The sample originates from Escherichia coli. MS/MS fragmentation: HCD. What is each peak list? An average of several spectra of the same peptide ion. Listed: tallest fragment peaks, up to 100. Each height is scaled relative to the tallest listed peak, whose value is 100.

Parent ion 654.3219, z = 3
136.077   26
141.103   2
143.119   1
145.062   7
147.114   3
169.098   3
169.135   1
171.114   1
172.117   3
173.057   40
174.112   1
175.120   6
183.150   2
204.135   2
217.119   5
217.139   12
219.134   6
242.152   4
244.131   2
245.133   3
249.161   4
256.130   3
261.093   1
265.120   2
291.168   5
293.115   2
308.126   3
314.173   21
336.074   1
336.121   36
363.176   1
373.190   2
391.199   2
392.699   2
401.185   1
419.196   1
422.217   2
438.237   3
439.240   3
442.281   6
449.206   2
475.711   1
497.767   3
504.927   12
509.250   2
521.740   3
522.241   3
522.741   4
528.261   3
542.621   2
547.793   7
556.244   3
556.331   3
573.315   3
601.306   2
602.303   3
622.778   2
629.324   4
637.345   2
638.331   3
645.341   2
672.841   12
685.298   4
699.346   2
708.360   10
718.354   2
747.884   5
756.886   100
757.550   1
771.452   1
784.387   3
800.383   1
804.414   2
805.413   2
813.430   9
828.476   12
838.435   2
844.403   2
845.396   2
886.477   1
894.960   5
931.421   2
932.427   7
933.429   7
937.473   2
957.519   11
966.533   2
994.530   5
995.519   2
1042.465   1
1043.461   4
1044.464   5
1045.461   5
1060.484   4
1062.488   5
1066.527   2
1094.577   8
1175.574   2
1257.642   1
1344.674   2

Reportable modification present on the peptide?
Yes; carbamylation on the N-terminus.

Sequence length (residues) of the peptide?
17 residues long.

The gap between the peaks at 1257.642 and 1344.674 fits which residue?
The interval measures 87.032 and matches serine (S), residue mass 87.032.

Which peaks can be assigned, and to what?
175.120: y1
442.281: y4
771.452: y7
828.476: y8
957.519: y9
1094.577: y10
547.793: y10++
1257.642: y11
629.324: y11++
1344.674: y12
672.841: y12++
708.360: y13++
756.886: y14++
504.927: y14+++
813.430: y15++
542.621: y15+++
894.960: y16++
173.057: b1
336.121: b2
449.206: b3
747.884: y14-H2O++
145.062: a1
308.126: a2
141.103: internal-PA-CO
143.119: internal-VA-CO
169.098: internal-PA
171.114: internal-VA
256.130: internal-PAS
419.196: internal-PASY
685.298: internal-PASYHE
136.077: imm Y

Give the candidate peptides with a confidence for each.
[Carbamyl]-EYLPASYHEGSKNPVAR
Confidence in the match: firm